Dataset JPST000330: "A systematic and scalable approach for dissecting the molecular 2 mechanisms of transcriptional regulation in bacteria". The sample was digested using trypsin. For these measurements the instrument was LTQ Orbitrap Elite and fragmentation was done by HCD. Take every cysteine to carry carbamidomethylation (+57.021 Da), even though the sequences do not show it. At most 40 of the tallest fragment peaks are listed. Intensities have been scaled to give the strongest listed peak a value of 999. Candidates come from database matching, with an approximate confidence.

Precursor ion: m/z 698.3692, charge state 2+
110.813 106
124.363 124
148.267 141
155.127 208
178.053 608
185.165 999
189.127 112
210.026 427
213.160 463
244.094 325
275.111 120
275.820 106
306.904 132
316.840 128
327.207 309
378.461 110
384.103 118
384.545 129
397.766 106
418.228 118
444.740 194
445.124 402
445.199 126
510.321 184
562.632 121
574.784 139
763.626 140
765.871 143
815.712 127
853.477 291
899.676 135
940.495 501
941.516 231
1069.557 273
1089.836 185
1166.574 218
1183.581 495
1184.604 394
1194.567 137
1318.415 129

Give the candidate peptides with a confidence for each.
VINESTNQNAAVK[+8.0142]
Reliability: very strong

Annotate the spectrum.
{"a2": 185.165, "y9": 940.495, "y11": 1183.581, "b2": 213.160, "y11 isotope": 1184.604, "int. NE": 244.094, "b3": 327.207, "y8": 853.477, "y10": 1069.557, "y11-17": 1166.574, "y1": 155.127, "y5": 510.321, "y8-18^2+": 418.228}